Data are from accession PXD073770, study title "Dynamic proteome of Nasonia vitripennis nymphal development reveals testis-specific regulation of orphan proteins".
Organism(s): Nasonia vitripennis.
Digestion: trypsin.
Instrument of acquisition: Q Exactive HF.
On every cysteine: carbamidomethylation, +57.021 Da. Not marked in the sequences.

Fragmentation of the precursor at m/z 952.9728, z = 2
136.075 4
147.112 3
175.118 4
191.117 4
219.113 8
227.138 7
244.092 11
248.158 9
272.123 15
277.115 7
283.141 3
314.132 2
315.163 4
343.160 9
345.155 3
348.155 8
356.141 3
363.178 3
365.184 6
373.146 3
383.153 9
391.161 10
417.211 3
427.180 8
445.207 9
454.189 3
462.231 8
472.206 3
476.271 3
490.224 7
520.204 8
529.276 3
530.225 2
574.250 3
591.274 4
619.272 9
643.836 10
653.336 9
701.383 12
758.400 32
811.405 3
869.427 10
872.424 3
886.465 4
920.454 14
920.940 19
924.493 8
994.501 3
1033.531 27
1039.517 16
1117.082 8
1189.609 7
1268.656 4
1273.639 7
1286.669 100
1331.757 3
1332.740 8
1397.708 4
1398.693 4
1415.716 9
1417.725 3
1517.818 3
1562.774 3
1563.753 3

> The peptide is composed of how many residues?
The peptide is 18 residues long.

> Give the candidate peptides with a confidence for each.
VGDAFEPGVFQGPQIDTK
Estimated probability: 0.99
Runners-up: n/a

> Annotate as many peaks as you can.
147.112 -> y1; 248.158 -> y2; 476.271 -> y4; 701.383 -> y6; 758.400 -> y7; 886.465 -> y8; 1033.531 -> y9; 1189.609 -> y11; 1286.669 -> y12; 643.836 -> y12++; 1415.716 -> y13; 1562.774 -> y14; 272.123 -> b3; 343.160 -> b4; 490.224 -> b5; 619.272 -> b6; 872.424 -> b9; 869.427 -> y8-NH3; 1268.656 -> y12-H2O; 1397.708 -> y13-H2O; 1398.693 -> y13-NH3; 315.163 -> a4; 462.231 -> a5; 591.274 -> a6; 191.117 -> int. AF-CO; 219.113 -> int. AF; 244.092 -> int. GDA; 277.115 -> int. FE; 283.141 -> int. QGP; 348.155 -> int. AFE; 391.161 -> int. GDAF; 445.207 -> int. AFEP; 529.276 -> int. PGVFQ

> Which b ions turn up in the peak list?
b3, b4, b5, b6 and b9.